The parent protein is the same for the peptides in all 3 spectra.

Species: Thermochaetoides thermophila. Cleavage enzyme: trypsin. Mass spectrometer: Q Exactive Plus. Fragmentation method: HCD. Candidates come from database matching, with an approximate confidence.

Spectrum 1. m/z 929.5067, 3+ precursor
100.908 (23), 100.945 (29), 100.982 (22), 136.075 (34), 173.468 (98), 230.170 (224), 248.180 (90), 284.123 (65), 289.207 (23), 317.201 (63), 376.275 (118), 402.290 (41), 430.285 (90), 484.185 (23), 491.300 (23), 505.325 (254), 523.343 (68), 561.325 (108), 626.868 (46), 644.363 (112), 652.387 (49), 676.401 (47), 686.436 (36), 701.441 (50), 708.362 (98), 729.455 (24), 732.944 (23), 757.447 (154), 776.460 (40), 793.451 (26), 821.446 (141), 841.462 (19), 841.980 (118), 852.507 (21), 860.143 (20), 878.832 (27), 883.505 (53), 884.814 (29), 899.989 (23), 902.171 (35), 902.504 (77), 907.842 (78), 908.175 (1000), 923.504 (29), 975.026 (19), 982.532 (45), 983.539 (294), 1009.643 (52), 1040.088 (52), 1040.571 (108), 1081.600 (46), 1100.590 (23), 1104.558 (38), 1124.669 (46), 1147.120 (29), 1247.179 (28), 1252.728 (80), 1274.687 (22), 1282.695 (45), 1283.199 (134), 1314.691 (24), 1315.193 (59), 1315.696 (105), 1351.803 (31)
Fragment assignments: 230.17 [cleaved tag], 284.12 [internal PAD], 289.21 [a1], 317.20 [b1], 376.28 [y1], 402.29 [a2], 430.29 [b2], 505.33 [y4(2+)], 523.34 [y2], 561.33 [b3], 626.87 [y6(2+)], 644.36 [b4-64], 652.39 [y3], 676.40 [y7(2+)], 708.36 [b4], 732.94 [y8(2+)], 757.45 [b5-64], 776.46 [y9(2+)], 793.45 [a5], 821.45 [b5], 841.98 [y10(2+)], 908.18 [p-64(3+)], 923.50 [p-18(3+)], 975.03 [y13-17(2+)], 983.54 [y13(2+)], 1009.64 [y4], 1040.09 [y14(2+)], 1104.56 [b8], 1124.67 [y5], 1252.73 [y6], 1351.80 [y7]
Interpretation: [+229.1629]-SLMM[+15.9949]LPADMSLVQDK[+229.1629]EFK[+229.1629]
Confidence: 95%

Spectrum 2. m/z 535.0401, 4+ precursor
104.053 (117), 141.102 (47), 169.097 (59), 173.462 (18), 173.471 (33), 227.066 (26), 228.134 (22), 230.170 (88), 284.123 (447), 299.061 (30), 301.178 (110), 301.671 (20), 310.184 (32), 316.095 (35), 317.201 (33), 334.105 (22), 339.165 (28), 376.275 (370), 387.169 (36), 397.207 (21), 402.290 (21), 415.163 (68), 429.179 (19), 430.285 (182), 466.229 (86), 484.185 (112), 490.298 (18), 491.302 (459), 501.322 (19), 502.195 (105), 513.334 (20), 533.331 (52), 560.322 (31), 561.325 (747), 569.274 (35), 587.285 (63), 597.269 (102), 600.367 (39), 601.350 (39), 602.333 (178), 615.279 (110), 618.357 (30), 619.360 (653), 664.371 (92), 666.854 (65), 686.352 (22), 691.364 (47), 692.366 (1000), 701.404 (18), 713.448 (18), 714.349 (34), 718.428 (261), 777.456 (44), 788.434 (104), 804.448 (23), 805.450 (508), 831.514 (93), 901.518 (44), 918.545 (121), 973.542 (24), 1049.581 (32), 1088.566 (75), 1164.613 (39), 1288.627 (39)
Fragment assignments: 104.05 [imm. M], 141.10 [internal PA-28], 169.10 [internal PA], 228.13 [internal VQ], 230.17 [cleaved tag], 284.12 [internal PAD], 301.18 [y3-18(2+)], 301.67 [y3-17(2+)], 310.18 [y3(2+)], 316.10 [internal DMS-18], 317.20 [b1], 334.11 [internal DMS], 376.28 [y1], 397.21 [internal LPAD], 402.29 [a2], 415.16 [internal PADM], 430.29 [b2], 491.30 [y2], 502.20 [internal PADMS], 533.33 [a3], 561.33 [b3], 601.35 [y3-18], 602.33 [y3-17], 615.28 [internal PADMSL], 619.36 [y3], 664.37 [a4], 666.85 [y10(2+)], 692.37 [b4], 701.40 [y4-17], 718.43 [y4], 777.46 [a5], 805.45 [b5], 831.51 [y5], 901.52 [y6-17], 918.55 [y6], 973.54 [b7], 1049.58 [y7], 1088.57 [b8], 1164.61 [y8], 1288.63 [b10-18]
Interpretation: [+229.1629]-SLMMLPADMSLVQDK[+229.1629]
Confidence: 99%

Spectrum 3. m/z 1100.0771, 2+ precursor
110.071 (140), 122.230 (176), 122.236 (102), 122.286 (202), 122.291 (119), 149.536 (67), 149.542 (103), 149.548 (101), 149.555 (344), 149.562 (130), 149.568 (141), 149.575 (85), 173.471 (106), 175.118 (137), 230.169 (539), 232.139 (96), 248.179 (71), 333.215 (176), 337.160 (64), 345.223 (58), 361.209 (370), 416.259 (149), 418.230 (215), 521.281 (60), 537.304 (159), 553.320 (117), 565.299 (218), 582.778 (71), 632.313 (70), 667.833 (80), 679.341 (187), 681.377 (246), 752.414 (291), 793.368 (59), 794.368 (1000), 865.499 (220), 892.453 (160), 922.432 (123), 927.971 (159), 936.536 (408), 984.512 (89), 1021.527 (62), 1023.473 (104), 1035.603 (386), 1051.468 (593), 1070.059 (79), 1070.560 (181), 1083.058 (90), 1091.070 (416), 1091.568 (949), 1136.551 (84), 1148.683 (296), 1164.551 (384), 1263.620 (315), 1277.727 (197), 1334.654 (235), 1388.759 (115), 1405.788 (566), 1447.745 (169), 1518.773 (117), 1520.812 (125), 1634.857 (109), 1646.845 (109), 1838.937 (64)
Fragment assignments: 110.07 [imm. H], 175.12 [y1], 230.17 [cleaved tag], 232.14 [y2], 333.22 [a1], 337.16 [internal AGAH], 345.22 [y3], 361.21 [b1], 416.26 [y4], 418.23 [b2], 537.30 [a3], 553.32 [y5], 565.30 [b3], 679.34 [b4], 681.38 [y7], 752.41 [y8], 794.37 [b5], 865.50 [y9], 892.45 [b15(2+)], 922.43 [b6], 927.97 [b16(2+)], 936.54 [y10], 984.51 [b17(2+)], 1023.47 [a7], 1035.60 [y11], 1051.47 [b7], 1091.07 [p-18(2+)], 1091.57 [p-17(2+)], 1136.55 [a8], 1148.68 [y12], 1164.55 [b8], 1263.62 [b9], 1277.73 [y13], 1334.65 [b10], 1388.76 [y14-17], 1405.79 [y14], 1447.75 [b11], 1518.77 [b12], 1520.81 [y15], 1634.86 [y16], 1646.85 [b14], 1838.94 [y18]
Interpretation: [+229.1629]-MGFNDQEIVALAGAHALGR
Confidence: 99%

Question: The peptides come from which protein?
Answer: Peroxidase (CTHT_0054130, G0SBM7, Chaetomium thermophilum).

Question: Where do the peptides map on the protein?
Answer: MGFNDQEIVALAGAHALGR (225-243), SLMMLPADMSLVQDK (293-307), SLMMLPADMSLVQDKEFK (293-310).

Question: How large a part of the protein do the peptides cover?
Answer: The peptides include 37 of the 355 residues of the protein (10%).